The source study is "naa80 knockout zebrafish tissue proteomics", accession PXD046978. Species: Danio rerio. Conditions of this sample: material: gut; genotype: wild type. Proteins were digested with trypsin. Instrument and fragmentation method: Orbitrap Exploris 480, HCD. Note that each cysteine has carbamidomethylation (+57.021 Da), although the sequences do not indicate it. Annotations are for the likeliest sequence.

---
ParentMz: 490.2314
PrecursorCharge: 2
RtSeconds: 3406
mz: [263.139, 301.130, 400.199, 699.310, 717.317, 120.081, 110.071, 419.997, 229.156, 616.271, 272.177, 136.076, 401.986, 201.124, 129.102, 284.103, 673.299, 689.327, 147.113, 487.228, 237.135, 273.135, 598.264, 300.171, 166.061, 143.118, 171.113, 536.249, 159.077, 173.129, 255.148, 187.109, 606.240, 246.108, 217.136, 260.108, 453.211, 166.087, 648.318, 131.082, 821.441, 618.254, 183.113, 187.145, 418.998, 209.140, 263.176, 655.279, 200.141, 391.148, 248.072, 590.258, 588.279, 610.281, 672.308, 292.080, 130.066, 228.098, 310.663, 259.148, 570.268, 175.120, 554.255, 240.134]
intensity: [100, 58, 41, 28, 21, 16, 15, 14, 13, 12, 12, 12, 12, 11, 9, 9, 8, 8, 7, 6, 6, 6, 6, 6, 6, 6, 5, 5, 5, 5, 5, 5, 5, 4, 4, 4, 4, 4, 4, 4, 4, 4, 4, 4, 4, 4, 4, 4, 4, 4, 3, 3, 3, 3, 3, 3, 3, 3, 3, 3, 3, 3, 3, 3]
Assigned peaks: 166.087 y1 +F, 263.139 y2 +P, 301.130 b2 +YH, 400.199 b3 +V, 487.228 b4 +S, 616.271 b5 +E, 717.317 b6 +T, 598.264 b5-H2O, 699.310 b6-H2O, 273.135 a2, 588.279 a5, 689.327 a6, 187.109 internal-VS, 209.140 internal-HV-CO, 237.135 internal-HV, 453.211 internal-HVSE, 110.071 imm(H), 120.081 imm(F), 136.076 imm(Y)
Leading candidate: YHVSETPF, 99%
Modifications: none
Elemental formula: C46H62N10O14
Monoisotopic mass: 978.4447 Da
Precursor mass error: +3.6 ppm
Share of listed intensity explained: 60%
Cleavages seen: 6 of 7
Protein match: NADH dehydrogenase [ubiquinone] 1 beta subcomplex subunit 6 (ndufb6, Q6PBJ6)
Protein positions: 88-95
Protein's organism: Danio rerio
Stretches of unproven order: Y1-H2